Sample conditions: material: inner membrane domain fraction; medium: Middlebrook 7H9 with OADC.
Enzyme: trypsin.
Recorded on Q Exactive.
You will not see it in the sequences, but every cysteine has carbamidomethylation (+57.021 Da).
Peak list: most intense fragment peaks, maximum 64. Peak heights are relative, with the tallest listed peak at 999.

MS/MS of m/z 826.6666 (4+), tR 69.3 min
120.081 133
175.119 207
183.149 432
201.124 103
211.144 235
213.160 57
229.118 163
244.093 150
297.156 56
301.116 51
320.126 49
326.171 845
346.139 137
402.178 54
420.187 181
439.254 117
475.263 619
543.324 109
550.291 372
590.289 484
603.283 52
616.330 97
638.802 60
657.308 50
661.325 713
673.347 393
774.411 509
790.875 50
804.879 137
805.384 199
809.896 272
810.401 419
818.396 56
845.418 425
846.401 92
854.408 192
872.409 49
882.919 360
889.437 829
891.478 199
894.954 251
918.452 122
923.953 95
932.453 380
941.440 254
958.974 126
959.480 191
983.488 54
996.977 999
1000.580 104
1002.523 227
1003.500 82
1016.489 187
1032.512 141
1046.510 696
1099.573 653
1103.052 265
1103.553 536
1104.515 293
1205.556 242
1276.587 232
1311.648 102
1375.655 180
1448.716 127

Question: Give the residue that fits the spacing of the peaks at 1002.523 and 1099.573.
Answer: The observed gap, 97.050, agrees with the residue mass of proline (P), 97.053.

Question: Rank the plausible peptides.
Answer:
1) LDELADQLRQEHCVGVEVLPLDLADTQAR: 90%

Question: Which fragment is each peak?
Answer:
175.119  y1
183.149  LP-28 internal
201.124  a2
211.144  LP internal
213.160  VL internal
229.118  b2
244.093  DQ internal
326.171  PLD internal
439.254  EVLP internal
475.263  y4
550.291  y10^2
590.289  y5
657.308  b6
661.325  y6
774.411  y7
804.879  b13^2
805.384  b13^2 M+1
854.408  b14^2
872.409  y8-17
882.919  b15^2
889.437  y8
932.453  b16^2
996.977  b17^2
1002.523  y9
1046.510  b18^2
1099.573  y10
1103.052  b19^2
1103.553  b19^2 M+1
1311.648  b11
1448.716  b12

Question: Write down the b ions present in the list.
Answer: b2, b6, b11, b12, b13, b14, b15, b16, b17, b18 and b19.

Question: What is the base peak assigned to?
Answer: The ion b17^2 gives the peak at m/z 996.977; it corresponds to the first 17 residues (LDELADQLRQEHCVGVE), charge 2+.

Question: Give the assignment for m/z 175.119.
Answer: Peak at m/z 175.119, assigned y1: the last residue (R), charge 1+.

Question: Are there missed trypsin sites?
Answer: 1, on the C-terminal side of R9.